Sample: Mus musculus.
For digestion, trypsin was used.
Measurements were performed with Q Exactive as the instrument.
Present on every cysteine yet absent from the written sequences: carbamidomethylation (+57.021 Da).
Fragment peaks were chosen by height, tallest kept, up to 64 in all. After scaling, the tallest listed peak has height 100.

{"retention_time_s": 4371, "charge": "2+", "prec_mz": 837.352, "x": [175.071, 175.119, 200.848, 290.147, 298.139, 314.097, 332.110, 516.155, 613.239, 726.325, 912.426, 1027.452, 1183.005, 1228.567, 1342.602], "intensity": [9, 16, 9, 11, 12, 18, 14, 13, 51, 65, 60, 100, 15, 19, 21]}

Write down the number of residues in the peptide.
The peptide has 14 residues.

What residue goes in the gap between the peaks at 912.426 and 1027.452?
For a gap of 115.026, the match is aspartate (D), with residue mass 115.027.

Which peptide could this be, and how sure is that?
DSEDSLDSVLCYDR (99%)

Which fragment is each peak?
175.119 [y1]; 290.147 [y2]; 613.239 [y4]; 726.325 [y5]; 912.426 [y7]; 1027.452 [y8]; 1342.602 [y11]; 332.110 [b3]; 314.097 [b3-H2O]; 516.155 [b5-H2O]; 175.071 [a2]

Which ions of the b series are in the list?
b3.

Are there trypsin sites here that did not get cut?
None present.

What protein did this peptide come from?
Kelch-like protein 40 (Klhl40, Q9D783), residues 424 to 437.